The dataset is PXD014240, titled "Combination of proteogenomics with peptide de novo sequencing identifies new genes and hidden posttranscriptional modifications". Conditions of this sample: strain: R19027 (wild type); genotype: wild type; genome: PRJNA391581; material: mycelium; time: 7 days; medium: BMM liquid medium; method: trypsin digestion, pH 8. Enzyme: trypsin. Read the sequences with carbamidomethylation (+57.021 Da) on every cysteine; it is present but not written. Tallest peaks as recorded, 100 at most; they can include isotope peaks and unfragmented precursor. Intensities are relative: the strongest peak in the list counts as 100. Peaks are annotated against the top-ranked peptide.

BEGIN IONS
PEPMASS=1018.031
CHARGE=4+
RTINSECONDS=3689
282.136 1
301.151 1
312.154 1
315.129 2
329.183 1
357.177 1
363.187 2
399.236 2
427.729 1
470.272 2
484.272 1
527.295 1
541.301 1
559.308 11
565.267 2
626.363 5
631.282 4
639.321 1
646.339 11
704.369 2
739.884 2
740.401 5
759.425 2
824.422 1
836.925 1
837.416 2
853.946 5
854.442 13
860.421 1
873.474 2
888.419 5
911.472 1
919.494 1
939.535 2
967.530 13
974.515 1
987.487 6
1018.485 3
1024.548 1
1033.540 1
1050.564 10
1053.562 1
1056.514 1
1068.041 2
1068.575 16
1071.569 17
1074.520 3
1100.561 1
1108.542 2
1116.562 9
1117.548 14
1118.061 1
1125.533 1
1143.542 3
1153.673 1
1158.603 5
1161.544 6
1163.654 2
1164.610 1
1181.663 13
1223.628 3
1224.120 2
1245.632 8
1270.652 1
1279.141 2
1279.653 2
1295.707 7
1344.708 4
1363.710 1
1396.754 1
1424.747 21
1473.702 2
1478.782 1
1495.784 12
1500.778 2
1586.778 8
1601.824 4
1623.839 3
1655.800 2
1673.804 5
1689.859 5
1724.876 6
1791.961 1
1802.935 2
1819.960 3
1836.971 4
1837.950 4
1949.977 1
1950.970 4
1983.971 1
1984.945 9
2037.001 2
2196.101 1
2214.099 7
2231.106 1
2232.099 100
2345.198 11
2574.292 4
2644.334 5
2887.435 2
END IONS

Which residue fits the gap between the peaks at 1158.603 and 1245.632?
Gap 87.029: serine (S), residue mass 87.032.

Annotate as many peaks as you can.
301.151 internal AQT, 312.154 internal PVD, 315.129 internal NEA, 329.183 internal NLT, 357.177 internal LNE, 363.187 y3, 399.236 b3, 427.729 b8²⁺, 470.272 b4, 484.272 b9²⁺, 527.295 b5, 541.301 y5-H2O, 559.308 y5, 626.363 b6, 631.282 internal PPSPHD, 646.339 y6, 704.369 b13-NH3²⁺, 739.884 b14-NH3²⁺, 740.401 b7, 759.425 y7, 837.416 b8-NH3, 853.946 b16-H2O²⁺, 854.442 b8, 873.474 y8, 919.494 b17²⁺, 939.535 a9, 967.530 b9, 974.515 y9, 1050.564 b10-H2O, 1053.562 y10-H2O, 1068.041 y21²⁺, 1068.575 b10, 1071.569 y10, 1116.562 y22²⁺, 1153.673 a11, 1158.603 y11, 1163.654 b11-H2O, 1181.663 b11, 1223.628 y24²⁺, 1224.120 y24²⁺+i, 1245.632 y12, 1279.141 y25-NH3²⁺, 1279.653 y25-NH3²⁺+i, 1295.707 b12, 1344.708 y13, 1396.754 a13, 1424.747 b13, 1478.782 b14-NH3, 1495.784 b14, 1500.778 y15, 1601.824 y16, 1623.839 b15, 1724.876 b16, 1819.960 b17-H2O, 1837.950 b17, 1950.970 y19, 2214.099 y22-H2O, 2232.099 y22, 2345.198 y23, 2574.292 y25

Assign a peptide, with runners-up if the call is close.
RLEAGVNNLTLNEAQTLPPSPHDTGVVSSPTNISPVDTK
ID confidence: near certain, 99%
Not ruled out: nothing close